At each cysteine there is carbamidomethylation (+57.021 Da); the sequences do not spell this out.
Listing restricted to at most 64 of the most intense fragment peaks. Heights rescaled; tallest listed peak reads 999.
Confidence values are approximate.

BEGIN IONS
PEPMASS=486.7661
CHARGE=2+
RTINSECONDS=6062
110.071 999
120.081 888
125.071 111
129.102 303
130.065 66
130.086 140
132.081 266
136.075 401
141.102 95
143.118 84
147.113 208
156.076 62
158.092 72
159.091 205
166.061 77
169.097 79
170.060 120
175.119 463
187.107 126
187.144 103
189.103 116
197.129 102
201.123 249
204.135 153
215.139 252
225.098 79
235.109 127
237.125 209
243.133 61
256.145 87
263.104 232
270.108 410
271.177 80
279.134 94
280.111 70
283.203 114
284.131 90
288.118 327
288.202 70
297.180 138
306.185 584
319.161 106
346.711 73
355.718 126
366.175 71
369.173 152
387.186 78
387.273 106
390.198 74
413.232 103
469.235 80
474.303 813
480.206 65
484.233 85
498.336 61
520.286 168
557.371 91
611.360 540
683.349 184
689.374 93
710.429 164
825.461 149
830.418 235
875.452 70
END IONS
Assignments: 175.119 [y1 +R]; 288.202 [y2 +L]; 387.273 [y3 +V]; 474.303 [y4 +S]; 611.360 [y5 +H]; 306.185 [y5(2+)]; 710.429 [y6 +V]; 355.718 [y6(2+)]; 825.461 [y7 +D]; 413.232 [y7(2+)]; 263.104 [b2 +FD]; 158.092 [y1-NH3]; 271.177 [y2-NH3]; 297.180 [y5-H2O(2+)]; 346.711 [y6-H2O(2+)]; 235.109 [a2]; 169.097 [int(SV-H2O)]; 187.107 [int(SV)]; 225.098 [int(HS)]; 110.071 [immonium H]; 120.081 [immonium F]
Best match: FDVHSVLR [almost certain, 99%]
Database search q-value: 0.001; Protein: CD276 antigen (Cd276, Q8VE98); Observed mass: 971.518 Da; Peptide ends: one end was not made by the enzyme

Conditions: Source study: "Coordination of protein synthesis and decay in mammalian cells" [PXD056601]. The sample was prepared from Mus musculus. Digest: trypsin. Instrument and fragmentation method: Orbitrap Exploris 480, HCD.